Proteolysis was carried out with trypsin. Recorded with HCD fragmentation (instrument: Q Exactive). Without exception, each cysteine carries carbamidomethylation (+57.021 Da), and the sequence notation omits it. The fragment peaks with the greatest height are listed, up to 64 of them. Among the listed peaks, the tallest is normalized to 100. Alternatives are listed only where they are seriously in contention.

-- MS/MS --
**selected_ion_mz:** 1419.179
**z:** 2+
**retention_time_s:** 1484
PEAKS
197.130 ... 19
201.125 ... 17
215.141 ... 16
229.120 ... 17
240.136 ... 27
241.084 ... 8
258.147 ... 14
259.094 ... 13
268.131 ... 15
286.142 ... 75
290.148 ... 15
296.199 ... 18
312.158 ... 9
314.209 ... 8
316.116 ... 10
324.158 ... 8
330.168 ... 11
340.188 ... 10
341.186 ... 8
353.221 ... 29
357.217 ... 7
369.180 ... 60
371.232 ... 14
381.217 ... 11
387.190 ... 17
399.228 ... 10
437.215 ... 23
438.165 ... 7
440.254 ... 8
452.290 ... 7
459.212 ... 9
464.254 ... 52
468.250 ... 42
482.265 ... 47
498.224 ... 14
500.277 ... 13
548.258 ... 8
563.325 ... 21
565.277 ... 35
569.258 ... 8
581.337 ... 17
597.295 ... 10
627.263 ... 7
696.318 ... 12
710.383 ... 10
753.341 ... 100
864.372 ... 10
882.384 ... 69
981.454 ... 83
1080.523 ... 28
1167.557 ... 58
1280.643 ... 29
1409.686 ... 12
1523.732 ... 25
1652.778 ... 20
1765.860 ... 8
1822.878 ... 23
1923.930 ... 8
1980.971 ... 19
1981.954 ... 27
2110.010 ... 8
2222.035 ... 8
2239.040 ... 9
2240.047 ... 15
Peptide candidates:
1) EGVITVEEGTGLENELSVVEGMQFDR | almost certain
PTMs: none | Chemical formula: C120H193N31O46S | Calculated mass: 2836.3437 Da | Matched intensity: 71% | Bonds covered: 21 of 25
Peak labels: 290.148 y2 | 437.215 y3 | 565.277 y4 | 696.318 y5 | 753.341 y6 | 882.384 y7 | 981.454 y8 | 1080.523 y9 | 1167.557 y10 | 1280.643 y11 | 1409.686 y12 | 1523.732 y13 | 1652.778 y14 | 1765.860 y15 | 1822.878 y16 | 1923.930 y17 | 2110.010 y19 | 2239.040 y20 | 286.142 b3 | 399.228 b4 | 500.277 b5 | 864.372 y7-H2O | 268.131 b3-H2O | 381.217 b4-H2O | 482.265 b5-H2O | 581.337 b6-H2O | 710.383 b7-H2O | 258.147 a3 | 371.232 a4 | 197.130 int. IT-H2O | 201.125 int. TV | 215.141 int. IT | 229.120 int. VE | 241.084 int. EE-H2O | 259.094 int. EE | 296.199 int. VIT-H2O | 312.158 int. TVE-H2O | 314.209 int. VIT | 316.116 int. EEG | 330.168 int. TVE | 459.212 int. TVEE | 2240.047 y20 isotope